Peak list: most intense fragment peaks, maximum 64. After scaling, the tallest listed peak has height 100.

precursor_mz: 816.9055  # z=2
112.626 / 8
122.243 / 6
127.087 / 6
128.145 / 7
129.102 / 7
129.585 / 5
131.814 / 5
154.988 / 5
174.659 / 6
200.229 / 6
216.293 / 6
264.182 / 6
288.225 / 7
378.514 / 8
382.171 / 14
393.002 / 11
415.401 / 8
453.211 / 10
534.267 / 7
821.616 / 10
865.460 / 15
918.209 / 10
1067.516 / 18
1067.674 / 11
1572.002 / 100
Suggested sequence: (pyro)-QAAQALSDAFLDLMR
Reliability: good
Mods: cyclisation to pyroglutamate on the N-terminus | Calculated monoisotopic mass: 1631.7977 Da | Precursor mass error: -0.8 ppm | Matched intensity: 21% | Cleavages seen: 5 of 14 | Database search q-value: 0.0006 | Observed mass: 1631.796 Da | Order not shown by the fragments: Q1-Q4, S7-D8, A9-L11, D12-R15
Identified fragments:
382.171 → b4
453.211 → b5
534.267 → y4
865.460 → y7
1067.516 → y9

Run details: Organism of origin: Schistosoma mansoni. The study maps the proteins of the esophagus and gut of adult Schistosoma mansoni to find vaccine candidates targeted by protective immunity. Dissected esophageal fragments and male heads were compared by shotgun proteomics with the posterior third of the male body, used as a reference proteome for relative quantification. The sample was digested using trypsin.